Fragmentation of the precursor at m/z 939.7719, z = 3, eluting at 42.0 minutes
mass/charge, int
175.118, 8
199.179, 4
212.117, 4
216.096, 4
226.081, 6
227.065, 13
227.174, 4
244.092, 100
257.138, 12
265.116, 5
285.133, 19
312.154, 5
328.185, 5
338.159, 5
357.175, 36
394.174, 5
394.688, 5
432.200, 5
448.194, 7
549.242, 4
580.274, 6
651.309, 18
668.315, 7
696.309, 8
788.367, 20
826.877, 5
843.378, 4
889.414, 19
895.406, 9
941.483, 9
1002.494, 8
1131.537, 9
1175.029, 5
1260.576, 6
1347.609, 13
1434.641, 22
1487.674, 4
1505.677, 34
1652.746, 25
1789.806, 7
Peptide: DQLLFTYFHFASSEELTHAM(+31.99)LER [85%]
Modifications: dioxidation on M20 | Formula: C127H185N31O40S | Monoisotopic mass: 2816.3116 Da | Matched intensity: 88% | Bonds covered: 15 of 22 | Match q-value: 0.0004 | From protein: Alanine dehydrogenase (Fjoh_0022, A5FP13) | Precursor neutral mass: 2816.294 Da | Order not fixed by the main ion series: D1-Q2, L4-F8, M20-E22
Interpreted peaks: 175.118: y1, 580.274: y4, 651.309: y5, 788.367: y6, 394.688: y6^2+, 889.414: y7, 1002.494: y8, 1131.537: y9, 1260.576: y10, 1347.609: y11, 1434.641: y12, 1505.677: y13, 1652.746: y14, 826.877: y14^2+, 1789.806: y15, 895.406: y15^2+, 244.092: b2, 357.175: b3, 1487.674: y13-H2O, 226.081: b2-H2O, 227.065: b2-NH3, 216.096: a2, 199.179: int. LL-CO, 227.174: int. LL, 257.138: int. FH-CO, 265.116: int. TY, 285.133: int. FH, 432.200: int. FHF, 448.194: int. YFH, 549.242: int. TYFH

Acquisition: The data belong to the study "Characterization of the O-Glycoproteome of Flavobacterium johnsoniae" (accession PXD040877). Sampled organism(s): Flavobacterium johnsoniae UW101. The study characterises the O-glycoproteome of the gliding Bacteroidota bacterium Flavobacterium johnsoniae, identifying glycosylation sites and the major glycan structure. Cells were fractionated into membrane (cell envelope), soluble and culture fluid fractions. Each fraction was separated by SDS-PAGE into 12 bands and analysed. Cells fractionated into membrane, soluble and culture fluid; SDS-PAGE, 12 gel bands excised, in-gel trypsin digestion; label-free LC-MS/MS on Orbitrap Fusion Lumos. Sample details: strain: UW101; material: soluble fraction; extract: SDS-PAGE gel bands, trypsin digest. The digesting enzyme was trypsin. Mass spectrometer: Orbitrap Fusion Lumos.